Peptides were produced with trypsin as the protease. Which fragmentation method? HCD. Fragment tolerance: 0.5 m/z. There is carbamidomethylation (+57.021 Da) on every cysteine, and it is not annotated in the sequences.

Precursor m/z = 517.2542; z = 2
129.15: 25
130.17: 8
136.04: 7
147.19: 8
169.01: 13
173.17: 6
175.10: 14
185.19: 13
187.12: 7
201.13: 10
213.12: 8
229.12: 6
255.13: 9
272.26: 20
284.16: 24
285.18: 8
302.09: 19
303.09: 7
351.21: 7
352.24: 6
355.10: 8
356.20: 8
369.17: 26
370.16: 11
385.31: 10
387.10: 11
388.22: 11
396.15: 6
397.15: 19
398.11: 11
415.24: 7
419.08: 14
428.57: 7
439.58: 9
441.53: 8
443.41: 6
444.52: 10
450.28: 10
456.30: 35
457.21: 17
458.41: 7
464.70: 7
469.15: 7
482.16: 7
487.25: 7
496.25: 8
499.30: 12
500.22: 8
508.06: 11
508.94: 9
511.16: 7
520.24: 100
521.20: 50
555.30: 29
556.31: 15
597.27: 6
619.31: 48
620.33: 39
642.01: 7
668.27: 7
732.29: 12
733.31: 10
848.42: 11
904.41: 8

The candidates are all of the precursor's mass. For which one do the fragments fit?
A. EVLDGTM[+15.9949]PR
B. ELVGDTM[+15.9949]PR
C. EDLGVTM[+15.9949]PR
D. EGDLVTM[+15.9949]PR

The peptide is EGDLVTM[+15.9949]PR (D). b and y ions matched: 7 for A, 6 for B, 7 for C and 10 for D.

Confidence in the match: 99%
Peak labels: 169.01 [b2-H2O] | 175.10 [y1] | 187.12 [b2] | 255.13 [y2-NH3] | 272.26 [y2] | 284.16 [b3-H2O] | 302.09 [b3] | 397.15 [b4-H2O] | 415.24 [b4] | 419.08 [y3] | 496.25 [b5-H2O] | 520.24 [y4] | 597.27 [b6-H2O] | 619.31 [y5] | 732.29 [y6] | 904.41 [y8]